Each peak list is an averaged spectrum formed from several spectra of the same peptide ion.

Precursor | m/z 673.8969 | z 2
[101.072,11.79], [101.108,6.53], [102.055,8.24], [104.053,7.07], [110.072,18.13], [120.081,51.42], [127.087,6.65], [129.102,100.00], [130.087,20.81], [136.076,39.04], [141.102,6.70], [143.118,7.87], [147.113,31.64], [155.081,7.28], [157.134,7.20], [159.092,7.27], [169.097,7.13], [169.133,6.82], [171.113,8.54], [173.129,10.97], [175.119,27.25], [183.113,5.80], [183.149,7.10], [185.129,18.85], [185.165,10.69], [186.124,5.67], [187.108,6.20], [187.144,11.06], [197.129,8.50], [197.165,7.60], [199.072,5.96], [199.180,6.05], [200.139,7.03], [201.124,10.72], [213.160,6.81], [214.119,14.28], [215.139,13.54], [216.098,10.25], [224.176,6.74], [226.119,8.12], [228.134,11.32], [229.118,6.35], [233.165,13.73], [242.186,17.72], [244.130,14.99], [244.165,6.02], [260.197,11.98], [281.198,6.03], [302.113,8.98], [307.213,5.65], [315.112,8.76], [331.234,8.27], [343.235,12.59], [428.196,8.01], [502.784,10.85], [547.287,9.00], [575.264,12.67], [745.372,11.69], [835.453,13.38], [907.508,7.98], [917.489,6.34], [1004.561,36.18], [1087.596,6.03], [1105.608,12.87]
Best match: KLTPGC(cam)LFVALK 99%
Elemental formula: C63H107N15O15S
Monoisotopic mass: 1345.7792 Da
Share of listed intensity explained: 45%
Cleavages seen: 7 of 11
Protein match: UDP-N-acetylmuramoyl-tripeptide--D-alanyl-D-alanine ligase (murF, P11880)
Residues: 33-44
Order not fixed by the main ion series: K1-L2, G5-F8
Peak assignments:
mz,ion
147.11,y1
260.20,y2
331.23,y3
907.51,y8
1004.56,y9
502.78,y9²⁺
1105.61,y10
242.19,b2
343.24,b3
917.49,b8
1087.60,b10
129.10,y1-H2O
130.09,y1-NH3
224.18,b2-H2O
101.11,a1
315.11,int(PGC(cam))
428.20,int(PGC(cam)L)
575.26,int(PGC(cam)LF)
120.08,immonium F

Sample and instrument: Sample organism: Escherichia coli. The fragments were produced by HCD.